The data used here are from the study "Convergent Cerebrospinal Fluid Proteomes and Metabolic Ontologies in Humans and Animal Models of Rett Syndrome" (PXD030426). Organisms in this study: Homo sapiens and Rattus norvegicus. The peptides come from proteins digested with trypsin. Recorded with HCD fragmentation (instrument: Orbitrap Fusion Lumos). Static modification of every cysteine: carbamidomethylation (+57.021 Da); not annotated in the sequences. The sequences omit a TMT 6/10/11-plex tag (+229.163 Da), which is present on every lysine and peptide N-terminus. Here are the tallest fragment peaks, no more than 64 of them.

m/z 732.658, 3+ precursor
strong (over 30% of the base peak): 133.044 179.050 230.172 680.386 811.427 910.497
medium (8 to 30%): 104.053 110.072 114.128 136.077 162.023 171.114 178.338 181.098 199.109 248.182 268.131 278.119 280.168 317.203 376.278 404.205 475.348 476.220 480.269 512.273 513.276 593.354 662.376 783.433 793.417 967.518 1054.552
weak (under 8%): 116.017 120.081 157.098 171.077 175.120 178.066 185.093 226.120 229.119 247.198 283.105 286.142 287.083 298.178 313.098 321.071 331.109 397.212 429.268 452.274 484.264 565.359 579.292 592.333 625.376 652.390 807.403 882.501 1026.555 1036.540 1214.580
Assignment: SYLSMVGSCCTSASPTVC
Confidence: 99%
Theoretical neutral mass: 2194.9570 Da; Intensity explained: 72%; Cleavages seen: 12 of 17; Protein match: Vitamin D-binding protein (GC, P02774); Location: 181-198; Organism: Homo sapiens; Neutral mass: 2194.952 Da; Residues the ladder does not order: C10-S14, P15-T16
Fragment assignments:
m/z 179.050: y1
m/z 680.386: b4
m/z 811.427: b5
m/z 133.044: imm(C(cam))
m/z 230.172: intact tag
m/z 910.497: b6
m/z 593.354: b3
m/z 662.376: b4-H2O
m/z 480.269: b2
m/z 278.119: y2
m/z 181.098: internal PT-H2O
m/z 967.518: b7
m/z 793.417: b5-H2O
m/z 268.131: internal SPT-H2O
m/z 199.109: internal PT
m/z 104.053: imm(M)
m/z 783.433: a5
m/z 476.220: y4
m/z 280.168: internal PTV-H2O
m/z 317.203: b1
m/z 171.114: internal PT-CO
m/z 136.077: imm(Y)
m/z 1054.552: b8
m/z 1036.540: b8-H2O
m/z 452.274: a2
m/z 157.098: internal VG
m/z 565.359: a3
m/z 185.093: internal SP
m/z 652.390: a4
m/z 882.501: a6
m/z 298.178: internal PTV
m/z 1026.555: a8
m/z 286.142: internal SPT
m/z 1214.580: b9
m/z 321.071: internal CC